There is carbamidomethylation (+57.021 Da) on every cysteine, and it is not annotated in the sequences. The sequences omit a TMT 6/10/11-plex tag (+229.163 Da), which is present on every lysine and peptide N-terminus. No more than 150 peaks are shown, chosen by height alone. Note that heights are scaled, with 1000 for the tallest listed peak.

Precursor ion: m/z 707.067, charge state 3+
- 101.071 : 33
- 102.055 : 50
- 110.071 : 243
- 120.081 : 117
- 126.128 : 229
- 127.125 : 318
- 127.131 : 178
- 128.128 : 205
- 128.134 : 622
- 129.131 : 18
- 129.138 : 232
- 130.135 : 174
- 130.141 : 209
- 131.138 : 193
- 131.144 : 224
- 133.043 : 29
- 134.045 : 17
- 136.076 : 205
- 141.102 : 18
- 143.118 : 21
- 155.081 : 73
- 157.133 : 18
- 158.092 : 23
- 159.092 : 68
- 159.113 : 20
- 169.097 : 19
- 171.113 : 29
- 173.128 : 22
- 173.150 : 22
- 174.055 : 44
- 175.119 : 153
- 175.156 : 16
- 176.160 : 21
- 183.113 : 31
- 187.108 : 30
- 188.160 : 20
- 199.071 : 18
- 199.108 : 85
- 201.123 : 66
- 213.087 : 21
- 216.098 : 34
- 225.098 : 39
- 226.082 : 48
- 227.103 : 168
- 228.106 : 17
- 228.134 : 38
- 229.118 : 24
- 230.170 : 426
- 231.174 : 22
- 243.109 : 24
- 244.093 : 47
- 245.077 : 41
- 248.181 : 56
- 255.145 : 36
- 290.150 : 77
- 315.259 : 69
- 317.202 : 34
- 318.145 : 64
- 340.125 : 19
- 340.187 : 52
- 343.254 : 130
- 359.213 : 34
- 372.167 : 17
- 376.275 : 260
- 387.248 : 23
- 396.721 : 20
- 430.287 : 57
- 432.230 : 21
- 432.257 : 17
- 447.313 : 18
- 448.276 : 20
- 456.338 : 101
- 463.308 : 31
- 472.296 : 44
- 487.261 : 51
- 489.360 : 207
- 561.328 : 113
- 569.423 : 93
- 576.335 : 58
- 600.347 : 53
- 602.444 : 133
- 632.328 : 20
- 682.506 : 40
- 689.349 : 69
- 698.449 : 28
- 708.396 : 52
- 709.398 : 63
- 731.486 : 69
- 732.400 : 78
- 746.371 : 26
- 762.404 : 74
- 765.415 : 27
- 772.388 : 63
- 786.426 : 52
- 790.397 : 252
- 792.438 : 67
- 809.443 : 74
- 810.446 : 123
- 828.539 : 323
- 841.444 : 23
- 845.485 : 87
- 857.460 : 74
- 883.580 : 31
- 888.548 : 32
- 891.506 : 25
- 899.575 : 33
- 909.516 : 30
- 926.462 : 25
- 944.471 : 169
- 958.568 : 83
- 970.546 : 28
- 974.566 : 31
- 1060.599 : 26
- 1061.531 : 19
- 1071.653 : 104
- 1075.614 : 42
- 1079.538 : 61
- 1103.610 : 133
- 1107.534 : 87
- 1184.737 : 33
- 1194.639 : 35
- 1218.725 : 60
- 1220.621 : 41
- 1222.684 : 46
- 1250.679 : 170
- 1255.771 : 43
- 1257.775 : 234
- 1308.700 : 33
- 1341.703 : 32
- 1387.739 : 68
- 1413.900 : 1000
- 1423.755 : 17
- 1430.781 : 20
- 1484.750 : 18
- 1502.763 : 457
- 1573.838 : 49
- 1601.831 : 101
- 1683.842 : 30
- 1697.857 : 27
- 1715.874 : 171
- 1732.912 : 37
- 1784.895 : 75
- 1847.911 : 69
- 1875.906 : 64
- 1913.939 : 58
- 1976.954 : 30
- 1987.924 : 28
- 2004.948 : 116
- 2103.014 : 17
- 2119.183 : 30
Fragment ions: y1 at 376.275 | y2 at 489.360 | y3 at 602.444 | y4 at 731.486 | y5 at 828.539 | y6 at 899.575 | b1 at 359.213 | b2 at 472.296 | b3 at 632.328 | b4 at 689.349 | b5 at 790.397 | b7 at 944.471 | b8 at 1107.534 | b9 at 1220.621 | b5-H2O at 772.388 | b7-H2O at 926.462 | a5 at 762.404 | a8 at 1079.538 | precursor at 2119.183 | int(PGY) at 318.145 | int(PEI) at 340.187 | E immonium at 102.055 | C(cam) immonium at 133.043 | Y immonium at 136.076 | cleaved tag at 230.170 | tag reporter at 126.128 | tag reporter at 127.125 | tag reporter at 127.131 | tag reporter at 128.128 | tag reporter at 128.134 | tag reporter at 129.131 | tag reporter at 129.138 | tag reporter at 130.135 | tag reporter at 130.141 | tag reporter at 131.138 | tag reporter at 131.144 | cleaved tag 13C at 231.174
Best candidate: ELCGTPGYLAPEILK
Match confidence: secure
Modifications: only the fixed ones; Monoisotopic mass: 2118.1801 Da; Bond coverage: 13 of 14; Source protein: Phosphorylase b kinase gamma catalytic chain, liver/testis isoform (PHKG2, P15735); Position in protein: 186-200; Taxon: Homo sapiens

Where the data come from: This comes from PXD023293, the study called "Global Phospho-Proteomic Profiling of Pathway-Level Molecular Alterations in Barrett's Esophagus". Species: Homo sapiens. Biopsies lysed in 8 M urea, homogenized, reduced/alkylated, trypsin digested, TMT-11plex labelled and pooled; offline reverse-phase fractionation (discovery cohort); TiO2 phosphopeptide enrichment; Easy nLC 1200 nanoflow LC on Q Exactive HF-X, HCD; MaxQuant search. Experimental condition: material: esophageal biopsy; multiplexed: Barrett's esophagus, paired adjacent normal and non-Barrett's control biopsies. The digestion used trypsin. The data come from Q Exactive HF-X. Where isotope peaks gave a fragment's charge, it was converted to its singly charged m/z.